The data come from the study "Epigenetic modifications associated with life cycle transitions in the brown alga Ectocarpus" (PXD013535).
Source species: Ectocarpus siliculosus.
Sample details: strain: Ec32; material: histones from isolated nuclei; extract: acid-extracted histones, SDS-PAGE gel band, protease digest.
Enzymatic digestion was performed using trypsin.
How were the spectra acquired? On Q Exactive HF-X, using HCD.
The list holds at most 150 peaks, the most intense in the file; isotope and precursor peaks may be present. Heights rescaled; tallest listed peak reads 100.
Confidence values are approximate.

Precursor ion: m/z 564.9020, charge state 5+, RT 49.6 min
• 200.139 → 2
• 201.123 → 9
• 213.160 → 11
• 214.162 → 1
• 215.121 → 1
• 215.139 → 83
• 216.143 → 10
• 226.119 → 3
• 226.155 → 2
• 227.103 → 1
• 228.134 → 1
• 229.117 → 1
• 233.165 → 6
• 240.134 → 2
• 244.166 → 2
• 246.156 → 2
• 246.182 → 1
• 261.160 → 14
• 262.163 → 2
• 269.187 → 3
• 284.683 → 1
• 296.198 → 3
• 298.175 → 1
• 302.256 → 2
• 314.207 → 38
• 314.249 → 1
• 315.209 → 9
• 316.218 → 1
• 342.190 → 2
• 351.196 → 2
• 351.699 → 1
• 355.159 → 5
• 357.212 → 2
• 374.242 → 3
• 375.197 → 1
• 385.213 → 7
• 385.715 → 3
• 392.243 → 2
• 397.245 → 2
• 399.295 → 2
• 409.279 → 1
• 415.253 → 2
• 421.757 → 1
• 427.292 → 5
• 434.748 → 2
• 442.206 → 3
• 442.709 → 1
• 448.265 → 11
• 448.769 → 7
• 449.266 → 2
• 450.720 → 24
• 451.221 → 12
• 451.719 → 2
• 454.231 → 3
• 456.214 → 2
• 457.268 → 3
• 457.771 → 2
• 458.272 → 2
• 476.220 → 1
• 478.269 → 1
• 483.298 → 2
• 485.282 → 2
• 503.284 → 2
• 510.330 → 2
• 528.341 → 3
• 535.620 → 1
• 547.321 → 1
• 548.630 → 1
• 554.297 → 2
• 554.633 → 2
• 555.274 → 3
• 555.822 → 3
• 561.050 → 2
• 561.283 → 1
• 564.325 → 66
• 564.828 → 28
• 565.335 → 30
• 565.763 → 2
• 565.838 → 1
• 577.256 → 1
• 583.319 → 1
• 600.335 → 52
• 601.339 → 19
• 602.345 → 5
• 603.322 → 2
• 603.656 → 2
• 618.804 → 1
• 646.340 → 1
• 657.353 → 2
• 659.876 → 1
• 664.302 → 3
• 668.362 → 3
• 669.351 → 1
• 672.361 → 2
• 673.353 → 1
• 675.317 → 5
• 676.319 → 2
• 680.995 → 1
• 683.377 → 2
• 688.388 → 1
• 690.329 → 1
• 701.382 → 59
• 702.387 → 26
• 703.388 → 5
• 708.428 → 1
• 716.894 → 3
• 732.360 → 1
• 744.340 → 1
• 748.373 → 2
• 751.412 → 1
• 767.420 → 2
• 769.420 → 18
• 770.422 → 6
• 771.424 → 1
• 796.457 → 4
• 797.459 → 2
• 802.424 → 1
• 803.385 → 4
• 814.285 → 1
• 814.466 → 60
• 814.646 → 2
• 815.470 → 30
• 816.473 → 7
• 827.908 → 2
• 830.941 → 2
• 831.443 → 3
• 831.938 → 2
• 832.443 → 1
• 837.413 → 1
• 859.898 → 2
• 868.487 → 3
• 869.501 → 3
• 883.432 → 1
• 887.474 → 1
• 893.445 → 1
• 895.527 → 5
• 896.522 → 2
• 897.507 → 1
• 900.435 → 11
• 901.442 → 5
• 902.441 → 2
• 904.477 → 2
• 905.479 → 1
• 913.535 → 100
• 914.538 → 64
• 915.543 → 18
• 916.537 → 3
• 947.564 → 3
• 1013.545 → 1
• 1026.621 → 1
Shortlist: {"AKAPSSPFGGLFGGNGGN(deam)GAKPAAPKPAAPK": 0.30}
Observed mass: 2819.474 Da
Fragment assignments: 200.139 b2; 226.155 y2-H2O; 228.134 b5^2+; 244.166 y2; 298.175 y3-NH3; 351.196 b4-NH3; 478.269 y16^3+; 483.298 y5; 554.297 y19^3+; 554.633 y19^3+ 13C; 603.322 y20^3+; 603.656 y20^3+ 13C; 659.876 y14^2+; 688.388 y15^2+; 708.428 y7; 716.894 y16^2+; 802.424 y18^2+; 830.941 y19^2+; 831.443 y19^2+ 13C; 831.938 y19^2+ 13C2; 832.443 y19^2+ 13C3; 883.432 b10-NH3; 904.477 y20^2+; 947.564 y10; 1013.545 b11